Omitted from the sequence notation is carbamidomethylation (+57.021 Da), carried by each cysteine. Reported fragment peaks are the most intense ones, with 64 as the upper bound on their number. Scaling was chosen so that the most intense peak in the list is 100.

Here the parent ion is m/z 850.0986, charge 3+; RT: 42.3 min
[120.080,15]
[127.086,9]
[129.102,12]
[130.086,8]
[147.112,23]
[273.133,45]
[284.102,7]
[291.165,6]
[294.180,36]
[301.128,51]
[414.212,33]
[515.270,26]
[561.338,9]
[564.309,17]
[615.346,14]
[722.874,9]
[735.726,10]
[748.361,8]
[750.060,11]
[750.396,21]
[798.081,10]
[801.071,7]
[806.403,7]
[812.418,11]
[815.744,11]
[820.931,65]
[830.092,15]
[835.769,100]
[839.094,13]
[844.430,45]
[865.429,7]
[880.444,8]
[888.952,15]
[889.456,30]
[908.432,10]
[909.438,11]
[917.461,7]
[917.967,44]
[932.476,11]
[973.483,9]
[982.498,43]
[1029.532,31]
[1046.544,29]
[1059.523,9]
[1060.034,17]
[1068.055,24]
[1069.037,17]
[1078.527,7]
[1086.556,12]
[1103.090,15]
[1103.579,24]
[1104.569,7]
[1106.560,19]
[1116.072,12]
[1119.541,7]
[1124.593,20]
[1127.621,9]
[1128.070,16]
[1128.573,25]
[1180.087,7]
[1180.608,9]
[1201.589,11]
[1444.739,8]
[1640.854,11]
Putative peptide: NWLK[Carbamyl]EGHPVTSEPSRPEPAVFK
Estimated probability: 0.90
Other possibilities: none
Modifications: carbamylation on K4
Chemical formula: C115H174N32O34
Matched intensity: 63%
From protein: Thiosulfate sulfurtransferase (TST, Q16762)
Measured neutral mass: 2547.274 Da
Marked peaks:
820.931 → y15²⁺
301.128 → b2
273.133 → a2
844.430 → parent-NH3³⁺
917.967 → y17²⁺
982.498 → y18²⁺
294.180 → y2
414.212 → b3
889.456 → y16²⁺
1128.573 → b20²⁺+i
1068.055 → y19²⁺
147.112 → y1
750.396 → y20³⁺+i
1124.593 → y20²⁺
564.309 → y10²⁺
1128.070 → b20²⁺
120.080 → F immonium
1116.072 → y20-NH3²⁺
1086.556 → b9-H2O
129.102 → y1-H2O
1640.854 → y15
812.418 → y15-NH3²⁺
750.060 → y20³⁺
909.438 → b7+i
1201.589 → b21²⁺
908.432 → b7
561.338 → y5
1127.621 → y10
1059.523 → y19-NH3²⁺
973.483 → y18-H2O²⁺
722.874 → y13²⁺
130.086 → y1-NH3
880.444 → y16-H2O²⁺
1444.739 → y13
1078.527 → b19²⁺
284.102 → b2-NH3
1104.569 → b9
1119.541 → b20-NH3²⁺

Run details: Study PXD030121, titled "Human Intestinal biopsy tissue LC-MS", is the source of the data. The material is from Homo sapiens. The sample: material: colon biopsy tissue; clinical group: severe ulcerative colitis; treatment: none (no infliximab history). Digestion protease: trypsin. The fragmentation method was HCD, and the measurements were made on Orbitrap Exploris 480.